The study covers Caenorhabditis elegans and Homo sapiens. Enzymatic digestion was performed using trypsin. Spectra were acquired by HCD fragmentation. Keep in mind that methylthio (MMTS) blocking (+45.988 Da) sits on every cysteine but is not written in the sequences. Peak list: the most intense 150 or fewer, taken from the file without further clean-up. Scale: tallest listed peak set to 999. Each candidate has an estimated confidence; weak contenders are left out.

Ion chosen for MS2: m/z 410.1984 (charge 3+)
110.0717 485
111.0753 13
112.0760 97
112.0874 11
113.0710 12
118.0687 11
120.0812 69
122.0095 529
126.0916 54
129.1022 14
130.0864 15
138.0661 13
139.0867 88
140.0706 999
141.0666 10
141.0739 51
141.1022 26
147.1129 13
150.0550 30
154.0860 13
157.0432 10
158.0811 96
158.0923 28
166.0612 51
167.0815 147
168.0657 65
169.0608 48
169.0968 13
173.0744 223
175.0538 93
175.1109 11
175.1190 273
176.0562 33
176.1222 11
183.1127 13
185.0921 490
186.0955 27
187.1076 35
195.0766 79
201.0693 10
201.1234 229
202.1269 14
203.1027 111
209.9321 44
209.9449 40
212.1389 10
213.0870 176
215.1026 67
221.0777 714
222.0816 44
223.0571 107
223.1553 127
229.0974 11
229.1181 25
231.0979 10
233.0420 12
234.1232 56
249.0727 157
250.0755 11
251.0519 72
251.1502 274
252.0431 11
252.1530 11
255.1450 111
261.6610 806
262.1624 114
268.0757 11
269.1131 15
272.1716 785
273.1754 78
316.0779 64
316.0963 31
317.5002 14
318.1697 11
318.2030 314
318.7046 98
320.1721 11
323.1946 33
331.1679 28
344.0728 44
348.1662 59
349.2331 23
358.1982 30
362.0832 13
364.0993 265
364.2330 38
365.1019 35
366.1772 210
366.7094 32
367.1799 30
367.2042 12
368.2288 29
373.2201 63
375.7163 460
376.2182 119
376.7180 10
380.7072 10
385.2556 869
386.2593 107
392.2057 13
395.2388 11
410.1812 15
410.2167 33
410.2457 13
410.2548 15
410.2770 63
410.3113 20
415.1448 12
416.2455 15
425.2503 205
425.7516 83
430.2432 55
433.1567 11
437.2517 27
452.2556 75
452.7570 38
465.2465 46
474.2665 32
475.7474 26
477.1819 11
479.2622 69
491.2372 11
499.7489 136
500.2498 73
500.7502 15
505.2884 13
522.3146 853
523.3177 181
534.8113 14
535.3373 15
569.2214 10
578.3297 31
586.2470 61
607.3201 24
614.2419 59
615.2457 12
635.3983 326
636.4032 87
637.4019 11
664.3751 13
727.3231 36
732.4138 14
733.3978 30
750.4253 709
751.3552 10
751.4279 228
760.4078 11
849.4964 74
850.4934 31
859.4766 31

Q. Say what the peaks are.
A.
175.1190 y1 +R
272.1716 y2 +P
385.2556 y3 +L
522.3146 y4 +H
261.6610 y4^2
635.3983 y5 +L
318.2030 y5^2
750.4253 y6 +D
375.7163 y6^2
849.4964 y7 +V
425.2503 y7^2
499.7489 y8^2 +C
231.0979 b2 +ET
158.0923 y1-NH3
255.1450 y2-NH3
368.2288 y3-NH3
505.2884 y4-NH3
732.4138 y6-H2O
733.3978 y6-NH3
366.7094 y6-H2O^2
367.2042 y6-NH3^2
416.2455 y7-H2O^2
491.2372 y8-NH3^2
213.0870 b2-H2O
362.0832 b3-H2O
203.1027 a2
187.1076 internal VD-CO
201.1234 internal DL-CO
215.1026 internal VD
221.0777 internal CV-CO
223.0571 internal TC-CO
223.1553 internal LH-CO
229.1181 internal DL
233.0420 internal TC-H2O
249.0727 internal CV
251.0519 internal TC
251.1502 internal LH
364.0993 internal CVD
364.2330 internal LHL
366.1772 internal DLH
465.2465 internal VDLH
477.1819 internal CVDL
479.2622 internal DLHL
110.0717 imm(H)
112.0874 imm(R-NH3)
111.0753 imm(H) 13C
176.1222 y1 13C
202.1269 internal DL-CO 13C
222.0816 internal CV-CO 13C
250.0755 internal CV 13C
252.1530 internal LH 13C
262.1624 y4^2 13C
273.1754 y2 13C
318.7046 y5^2 13C
365.1019 internal CVD 13C
367.1799 internal DLH 13C
376.2182 y6^2 13C
376.7180 y6^2 13C2
386.2593 y3 13C
425.7516 y7^2 13C
500.2498 y8^2 13C
500.7502 y8^2 13C2
523.3177 y4 13C
636.4032 y5 13C
637.4019 y5 13C2
751.4279 y6 13C
850.4934 y7 13C

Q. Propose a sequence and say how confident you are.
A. ETCVDLHLPR [very strong]

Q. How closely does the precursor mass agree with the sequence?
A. The error is -0.5 ppm relative to the theoretical m/z of 410.1986.

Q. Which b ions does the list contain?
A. b2.

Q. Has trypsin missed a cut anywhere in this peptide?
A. Zero missed sites.